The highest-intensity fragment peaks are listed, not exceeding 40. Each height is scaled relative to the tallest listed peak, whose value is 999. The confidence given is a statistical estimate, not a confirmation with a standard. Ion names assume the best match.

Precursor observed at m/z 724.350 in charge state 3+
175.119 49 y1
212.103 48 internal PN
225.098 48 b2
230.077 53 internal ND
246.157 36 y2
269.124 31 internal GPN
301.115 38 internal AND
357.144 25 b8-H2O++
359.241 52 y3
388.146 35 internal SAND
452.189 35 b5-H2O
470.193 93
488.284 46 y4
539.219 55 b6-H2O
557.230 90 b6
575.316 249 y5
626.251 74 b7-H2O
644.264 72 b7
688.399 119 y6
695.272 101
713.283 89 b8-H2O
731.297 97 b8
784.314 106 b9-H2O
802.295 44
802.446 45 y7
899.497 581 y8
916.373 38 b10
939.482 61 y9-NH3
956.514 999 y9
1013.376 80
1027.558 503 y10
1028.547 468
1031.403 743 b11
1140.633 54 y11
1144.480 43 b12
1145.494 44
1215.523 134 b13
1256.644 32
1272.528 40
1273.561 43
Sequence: HSSSASSSANDLAGPNLSELAR (confidence 99%)
Modified residues: none; Formula: C87H143N29O36; Monoisotopic mass: 2170.0251 Da; Bond coverage: 16 of 21; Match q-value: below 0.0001; Protein: histidine kinase (SMACR_02513, A0A8S8ZRS0); Protein positions: 641-662; Organism: Sordaria macrospora; Measured neutral mass: 2170.028 Da

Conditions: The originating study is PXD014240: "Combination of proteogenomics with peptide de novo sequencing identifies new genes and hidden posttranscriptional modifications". The sample was prepared from Sordaria macrospora. The sample: strain: R19027 (wild type); genotype: wild type; genome: PRJNA391581; material: mycelium; time: 7 days; medium: BMM liquid medium; method: trypsin digestion, pH 8. Cleaved with trypsin.